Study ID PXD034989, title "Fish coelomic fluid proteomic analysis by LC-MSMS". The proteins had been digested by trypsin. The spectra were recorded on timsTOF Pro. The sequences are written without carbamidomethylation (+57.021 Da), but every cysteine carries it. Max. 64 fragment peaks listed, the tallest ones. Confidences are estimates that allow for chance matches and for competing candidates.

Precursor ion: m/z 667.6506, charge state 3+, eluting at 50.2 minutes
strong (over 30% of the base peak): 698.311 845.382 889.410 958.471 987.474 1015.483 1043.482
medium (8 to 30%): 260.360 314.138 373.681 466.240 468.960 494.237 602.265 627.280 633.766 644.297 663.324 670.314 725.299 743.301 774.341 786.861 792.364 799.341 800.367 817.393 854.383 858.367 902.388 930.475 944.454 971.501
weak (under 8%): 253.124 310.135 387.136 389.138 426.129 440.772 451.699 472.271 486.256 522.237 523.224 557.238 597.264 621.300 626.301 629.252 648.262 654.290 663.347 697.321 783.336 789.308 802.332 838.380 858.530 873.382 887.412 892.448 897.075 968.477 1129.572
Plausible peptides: {"APERDEFLGPPECLENK": "confident"}
Modifications: only the fixed ones
Formula: C86H133N23O30S
Calculated mass: 1999.9309 Da
Matched intensity: 51%
Bonds covered: 8 of 16
Protein: trypsin (cfi, A0A8D0DBK5)
Neutral mass: 1999.930 Da
Order not shown by the fragments: A1-R4, D5-E6, C13-K17
Ions assigned: internal-PEC (387.136) | y4-NH3+ (486.256) | y9++ (522.237) | y5+ (663.324) | a6+ (670.314) | b6+ (698.311) | internal-PECLEN (743.301) | y13++ (774.341) | y6+ (792.364) | b7+ (845.382) | y7+ (889.410) | a8+ (930.475) | b8+ (958.471) | b9+ (1015.483) | y9+ (1043.482)